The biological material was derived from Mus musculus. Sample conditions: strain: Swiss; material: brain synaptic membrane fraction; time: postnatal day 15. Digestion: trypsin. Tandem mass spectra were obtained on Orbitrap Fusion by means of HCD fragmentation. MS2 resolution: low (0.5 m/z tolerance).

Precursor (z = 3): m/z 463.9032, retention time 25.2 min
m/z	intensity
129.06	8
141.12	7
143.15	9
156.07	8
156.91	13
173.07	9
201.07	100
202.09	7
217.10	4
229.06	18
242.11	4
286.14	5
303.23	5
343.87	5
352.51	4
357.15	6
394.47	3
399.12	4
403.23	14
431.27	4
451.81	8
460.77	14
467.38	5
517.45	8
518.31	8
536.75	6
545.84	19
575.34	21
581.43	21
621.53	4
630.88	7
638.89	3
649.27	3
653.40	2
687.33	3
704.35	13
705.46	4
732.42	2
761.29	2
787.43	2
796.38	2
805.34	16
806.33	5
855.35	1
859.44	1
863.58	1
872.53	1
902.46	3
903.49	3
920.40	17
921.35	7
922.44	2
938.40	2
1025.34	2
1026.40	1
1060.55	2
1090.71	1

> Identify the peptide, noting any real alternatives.
DIAGLDTEGSKQR 99%

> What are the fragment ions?
a2 = 201.07, b2 = 229.06, y2-NH3 = 286.14, y2 = 303.23, b4 = 357.15, b8-H2O(2+) = 399.12, y7(2+) = 403.23, y3 = 431.27, y8-H2O(2+) = 451.81, y8(2+) = 460.77, y9(2+) = 517.45, y4 = 518.31, y10-H2O(2+) = 536.75, y10(2+) = 545.84, y5 = 575.34, y11(2+) = 581.43, y6-NH3 = 687.33, y6 = 704.35, y6 iso1 = 705.46, y7 = 805.34, y7 iso1 = 806.33, y8-H2O = 902.46, y8 = 920.40, y8 iso1 = 921.35